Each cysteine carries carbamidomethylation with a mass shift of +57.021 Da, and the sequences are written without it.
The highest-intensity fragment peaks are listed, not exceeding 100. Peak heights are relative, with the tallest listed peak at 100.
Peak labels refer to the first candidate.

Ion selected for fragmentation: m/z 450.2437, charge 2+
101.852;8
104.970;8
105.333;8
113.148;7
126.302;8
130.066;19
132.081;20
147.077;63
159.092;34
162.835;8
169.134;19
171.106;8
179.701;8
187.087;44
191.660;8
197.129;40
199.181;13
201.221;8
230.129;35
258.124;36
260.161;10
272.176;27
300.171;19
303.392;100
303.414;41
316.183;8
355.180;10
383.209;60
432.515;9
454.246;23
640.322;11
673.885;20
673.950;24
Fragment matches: 147.077 = y2 +GA; 260.161 = y3 +L; 258.124 = b2 +AW; 355.180 = b3 +P; 454.246 = b4 +V; 640.322 = b5 +W; 230.129 = a2; 383.209 = internal WPV; 159.092 = imm(W)
Candidate sequences:
- AWPVWLGA	confident
Formula: C46H62N10O9; Monoisotopic mass: 898.4701 Da; Precursor mass error: +3.0 ppm; Matched intensity: 37%; Cleavages seen: 5 of 7; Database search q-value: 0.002; Taxon: Drosophila melanogaster; Order not shown by the fragments: A1-W2, G7-A8

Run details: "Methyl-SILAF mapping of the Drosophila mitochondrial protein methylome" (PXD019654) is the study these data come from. In terms of species, the sample is from Drosophila melanogaster. Protein cleavage by trypsin. Fragmented by HCD.